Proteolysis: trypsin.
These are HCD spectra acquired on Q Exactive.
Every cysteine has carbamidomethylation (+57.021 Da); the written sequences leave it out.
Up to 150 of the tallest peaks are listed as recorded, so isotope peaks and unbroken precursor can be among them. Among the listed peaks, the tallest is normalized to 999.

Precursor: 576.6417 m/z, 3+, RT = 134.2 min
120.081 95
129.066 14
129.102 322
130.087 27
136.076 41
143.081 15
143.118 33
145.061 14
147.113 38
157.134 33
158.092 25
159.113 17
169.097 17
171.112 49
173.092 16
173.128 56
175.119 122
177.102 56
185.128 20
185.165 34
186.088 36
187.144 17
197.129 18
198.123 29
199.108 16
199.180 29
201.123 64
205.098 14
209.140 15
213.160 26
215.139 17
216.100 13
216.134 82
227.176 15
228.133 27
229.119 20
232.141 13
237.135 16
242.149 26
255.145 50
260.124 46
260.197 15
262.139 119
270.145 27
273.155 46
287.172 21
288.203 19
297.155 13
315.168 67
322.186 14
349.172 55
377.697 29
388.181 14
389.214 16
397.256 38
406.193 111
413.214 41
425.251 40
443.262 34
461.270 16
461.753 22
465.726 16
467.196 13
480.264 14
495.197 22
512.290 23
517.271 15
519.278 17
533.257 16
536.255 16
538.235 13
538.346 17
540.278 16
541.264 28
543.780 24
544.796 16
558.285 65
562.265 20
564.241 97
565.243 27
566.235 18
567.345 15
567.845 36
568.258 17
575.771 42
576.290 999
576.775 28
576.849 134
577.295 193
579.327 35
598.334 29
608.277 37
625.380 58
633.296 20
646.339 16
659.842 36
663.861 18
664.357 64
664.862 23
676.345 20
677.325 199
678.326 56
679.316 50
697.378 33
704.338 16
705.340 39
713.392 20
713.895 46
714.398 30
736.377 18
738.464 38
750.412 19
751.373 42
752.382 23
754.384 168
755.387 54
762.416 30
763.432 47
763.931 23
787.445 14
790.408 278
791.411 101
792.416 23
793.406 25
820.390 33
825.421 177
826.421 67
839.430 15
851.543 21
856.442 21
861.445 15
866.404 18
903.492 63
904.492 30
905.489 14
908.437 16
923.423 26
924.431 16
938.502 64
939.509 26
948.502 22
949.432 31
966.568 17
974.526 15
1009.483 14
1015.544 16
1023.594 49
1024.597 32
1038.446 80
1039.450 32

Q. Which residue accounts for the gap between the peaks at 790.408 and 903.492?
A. The interval measures 113.084 and matches leucine or isoleucine (L/I), residue mass 113.084.

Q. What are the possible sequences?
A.
- ERYDILLAGGQDHLK (0.99)

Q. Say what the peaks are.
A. 129.102 = y1-H2O, 130.087 = y1-NH3, 136.076 = immonium Y, 147.113 = y1, 186.088 = internal-AGG, 242.149 = internal-LAG, 260.197 = y2, 377.697 = y7++, 397.256 = y3, 413.214 = y8++, 564.241 = b4, 565.243 = b4 13C, 677.325 = b5, 678.326 = b5 13C, 736.377 = y7-H2O, 754.384 = y7, 755.387 = y7 13C, 762.416 = a6, 790.408 = b6, 791.411 = b6 13C, 792.416 = b6 13C2, 825.421 = y8, 826.421 = y8 13C, 903.492 = b7, 904.492 = b7 13C, 905.489 = b7 13C2, 938.502 = y9, 939.509 = y9 13C, 974.526 = b8